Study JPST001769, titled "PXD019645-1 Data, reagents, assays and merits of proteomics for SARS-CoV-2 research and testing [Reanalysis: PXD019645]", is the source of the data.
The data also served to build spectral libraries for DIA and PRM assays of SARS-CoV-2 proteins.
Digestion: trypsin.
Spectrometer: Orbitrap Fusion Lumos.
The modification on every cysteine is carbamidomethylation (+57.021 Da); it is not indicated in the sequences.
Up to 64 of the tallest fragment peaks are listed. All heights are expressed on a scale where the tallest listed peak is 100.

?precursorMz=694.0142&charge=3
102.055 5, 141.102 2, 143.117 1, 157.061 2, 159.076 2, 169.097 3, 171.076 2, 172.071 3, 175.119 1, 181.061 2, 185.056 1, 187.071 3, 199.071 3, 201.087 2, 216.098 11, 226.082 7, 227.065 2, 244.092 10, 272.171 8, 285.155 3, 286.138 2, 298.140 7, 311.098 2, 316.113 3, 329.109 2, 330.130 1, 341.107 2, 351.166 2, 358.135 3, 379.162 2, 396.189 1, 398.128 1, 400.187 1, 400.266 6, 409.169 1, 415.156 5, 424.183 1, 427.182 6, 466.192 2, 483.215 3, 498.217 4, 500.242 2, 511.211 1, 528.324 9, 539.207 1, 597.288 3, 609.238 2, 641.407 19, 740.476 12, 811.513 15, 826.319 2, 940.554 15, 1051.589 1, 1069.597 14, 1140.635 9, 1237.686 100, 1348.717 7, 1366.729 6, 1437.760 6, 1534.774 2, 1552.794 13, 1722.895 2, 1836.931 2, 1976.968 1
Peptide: NENGIDAEPAEEAVIQKPR
Confidence: 99%
Formula: C87H142N26O33 | Calculated mass: 2079.0233 Da | Precursor mass error: -1.2 ppm | Matched intensity: 91% | Bonds covered: 17 of 18 | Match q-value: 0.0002 | Measured neutral mass: 2079.021 Da | Order taken from the database: N1-E2
Peak assignments: 102.055 [immonium E] | 141.102 [internal PA-CO] | 159.076 [internal DA-CO] | 169.097 [internal PA] | 172.071 [internal NG] | 175.119 [y1] | 187.071 [internal DA] | 201.087 [internal AE] | 216.098 [a2] | 226.082 [b2-H2O] | 227.065 [b2-NH3] | 244.092 [b2] | 272.171 [y2] | 285.155 [internal NGI] | 286.138 [internal GID] | 298.140 [internal AEP] | 316.113 [internal DAE] | 330.130 [internal AEE] | 341.107 [b3-NH3] | 358.135 [b3] | 398.128 [b4-NH3] | 400.266 [y3] | 415.156 [b4] | 427.182 [internal EPAE] | 498.217 [internal PAEEA] | 511.211 [b5-NH3] | 528.324 [y4] | 597.288 [internal PAEEAV] | 641.407 [y5] | 740.476 [y6] | 811.513 [y7] | 826.319 [b8-NH3] | 940.554 [y8] | 1051.589 [y9-H2O] | 1069.597 [y9] | 1140.635 [y10] | 1237.686 [y11] | 1348.717 [y12-H2O] | 1366.729 [y12] | 1437.760 [y13] | 1534.774 [y14-H2O] | 1552.794 [y14] | 1722.895 [y16] | 1836.931 [y17]